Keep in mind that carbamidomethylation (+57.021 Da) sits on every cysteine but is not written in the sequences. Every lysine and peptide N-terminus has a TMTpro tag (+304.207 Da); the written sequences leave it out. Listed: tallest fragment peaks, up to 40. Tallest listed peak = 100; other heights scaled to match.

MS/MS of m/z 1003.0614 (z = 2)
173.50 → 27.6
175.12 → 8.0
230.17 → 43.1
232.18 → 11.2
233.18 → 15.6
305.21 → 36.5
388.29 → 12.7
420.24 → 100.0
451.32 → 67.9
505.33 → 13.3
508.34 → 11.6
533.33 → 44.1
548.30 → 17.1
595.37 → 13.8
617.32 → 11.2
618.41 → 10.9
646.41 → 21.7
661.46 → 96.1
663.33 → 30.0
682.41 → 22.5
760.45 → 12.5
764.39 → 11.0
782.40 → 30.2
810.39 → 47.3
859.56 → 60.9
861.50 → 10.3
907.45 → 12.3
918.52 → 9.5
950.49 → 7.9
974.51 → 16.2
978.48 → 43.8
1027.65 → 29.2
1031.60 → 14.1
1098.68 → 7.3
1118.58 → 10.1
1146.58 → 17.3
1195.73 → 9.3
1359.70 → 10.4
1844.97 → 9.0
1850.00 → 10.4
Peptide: DLINTGIYESSGK, 0.99
Modifications: only the fixed ones
Precursor mass error: +2.9 ppm
Matched intensity: 42%
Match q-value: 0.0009
Stretches of unproven order: Y8-E9
Assignments:
451.32: y1
508.34: y2
595.37: y3
682.41: y4
974.51: y6
1359.70: y10
420.24: b1
533.33: b2
646.41: b3
760.45: b4
861.50: b5
918.52: b6
1031.60: b7
505.33: a2
618.41: a3
305.21: whole tag

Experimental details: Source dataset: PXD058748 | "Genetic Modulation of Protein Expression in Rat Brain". The sample originates from Rattus norvegicus. The sample: material: whole brain. Enzyme: trypsin. MS instrument: Orbitrap Fusion | fragmentation: HCD.